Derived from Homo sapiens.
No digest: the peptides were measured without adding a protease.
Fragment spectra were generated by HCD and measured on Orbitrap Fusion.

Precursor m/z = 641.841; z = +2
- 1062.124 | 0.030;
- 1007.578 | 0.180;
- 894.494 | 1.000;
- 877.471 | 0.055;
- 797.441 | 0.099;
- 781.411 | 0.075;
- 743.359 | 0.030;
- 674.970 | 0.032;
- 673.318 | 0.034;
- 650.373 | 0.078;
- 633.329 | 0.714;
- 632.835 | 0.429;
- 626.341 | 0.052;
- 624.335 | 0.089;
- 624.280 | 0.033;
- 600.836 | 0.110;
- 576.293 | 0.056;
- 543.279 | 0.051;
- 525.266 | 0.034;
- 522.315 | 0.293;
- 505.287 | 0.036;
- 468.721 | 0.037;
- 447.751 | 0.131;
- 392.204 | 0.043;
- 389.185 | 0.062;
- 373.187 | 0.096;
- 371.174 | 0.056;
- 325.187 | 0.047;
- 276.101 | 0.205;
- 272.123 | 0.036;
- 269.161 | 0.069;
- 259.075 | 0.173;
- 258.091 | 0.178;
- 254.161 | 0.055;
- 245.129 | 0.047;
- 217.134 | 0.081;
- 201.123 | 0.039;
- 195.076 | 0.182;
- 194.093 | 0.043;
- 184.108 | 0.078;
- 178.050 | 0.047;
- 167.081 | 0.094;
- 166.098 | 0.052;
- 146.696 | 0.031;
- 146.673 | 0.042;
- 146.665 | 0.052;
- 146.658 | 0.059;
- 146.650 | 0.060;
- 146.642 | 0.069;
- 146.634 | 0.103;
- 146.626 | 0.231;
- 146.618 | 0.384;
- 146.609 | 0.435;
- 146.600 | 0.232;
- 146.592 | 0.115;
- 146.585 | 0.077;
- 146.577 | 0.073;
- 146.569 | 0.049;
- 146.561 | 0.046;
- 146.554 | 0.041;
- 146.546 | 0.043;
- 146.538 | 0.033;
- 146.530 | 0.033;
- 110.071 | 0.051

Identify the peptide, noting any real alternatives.
QM[Oxidation]IPFQPRHL - 99%

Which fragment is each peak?
269.161 = y2 | 522.315 = y4 | 650.373 = y5 | 797.441 = y6 | 894.494 = y7 | 447.751 = y7++ | 1007.578 = y8 | 276.101 = b2 | 389.185 = b3 | 576.293 = b9++ | 505.287 = y4-NH3 | 877.471 = y7-NH3 | 258.091 = b2-H2O | 259.075 = b2-NH3 | 325.187 = b3-CH4SO | 371.174 = b3-H2O | 743.359 = b6-H2O | 632.835 = parent-H2O++ | 633.329 = parent-NH3++ | 217.134 = int PF-CO | 245.129 = int PF | 254.161 = int PR | 373.187 = int PFQ | 626.341 = int PFQPR | 110.071 = Imm-H

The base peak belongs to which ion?
The ion y7 accounts for m/z 894.494: the last 7 residues (PFQPRHL), charge 1+.

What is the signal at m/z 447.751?
m/z 447.751: y7++, the last 7 residues (PFQPRHL), charge 2+.

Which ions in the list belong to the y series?
y2, y4, y5, y6, y7 and y8.

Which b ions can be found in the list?
b2, b3 and b9.